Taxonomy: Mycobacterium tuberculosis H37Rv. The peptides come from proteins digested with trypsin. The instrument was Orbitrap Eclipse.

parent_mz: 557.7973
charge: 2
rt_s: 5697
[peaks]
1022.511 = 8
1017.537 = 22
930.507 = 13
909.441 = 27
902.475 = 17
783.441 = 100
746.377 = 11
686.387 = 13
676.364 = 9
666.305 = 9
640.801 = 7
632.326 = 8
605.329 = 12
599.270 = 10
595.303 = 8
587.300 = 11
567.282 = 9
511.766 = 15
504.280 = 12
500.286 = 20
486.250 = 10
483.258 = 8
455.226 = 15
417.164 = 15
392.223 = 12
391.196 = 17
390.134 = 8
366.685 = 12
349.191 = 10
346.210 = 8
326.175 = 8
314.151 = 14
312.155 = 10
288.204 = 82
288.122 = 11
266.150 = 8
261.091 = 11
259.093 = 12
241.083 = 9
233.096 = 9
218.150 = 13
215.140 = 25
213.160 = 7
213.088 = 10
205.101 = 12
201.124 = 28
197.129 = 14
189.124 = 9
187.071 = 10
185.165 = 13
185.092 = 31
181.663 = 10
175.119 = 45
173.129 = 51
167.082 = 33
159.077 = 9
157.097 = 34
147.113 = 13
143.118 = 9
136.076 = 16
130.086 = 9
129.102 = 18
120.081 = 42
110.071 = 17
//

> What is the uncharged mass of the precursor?
That works out to 1113.580 Da: (m/z − 1.00728) × 2.

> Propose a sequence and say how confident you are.
PSFPSVPDLR
Confidence: 99%

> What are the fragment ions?
120.081: F immonium; 157.097: a2; 167.082: b2-H2O; 175.119: y1; 185.092: b2; 197.129: int VP; 213.088: int PD; 288.204: y2; 312.155: int VPD; 314.151: b3-H2O; 326.175: int PDL; 392.223: y7^2; 483.258: y4-NH3; 500.286: y4; 686.387: y6; 783.441: y7; 930.507: y8; 1017.537: y9

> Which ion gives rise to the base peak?
The identity of the m/z 783.441 peak is y7: the last 7 residues (PSVPDLR), charge 1+.

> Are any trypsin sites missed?
None were missed.

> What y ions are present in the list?
y1, y2, y4, y6, y7, y8 and y9.

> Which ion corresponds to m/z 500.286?
m/z 500.286 is labelled y4, which refers to the last 4 residues (PDLR), charge 1+.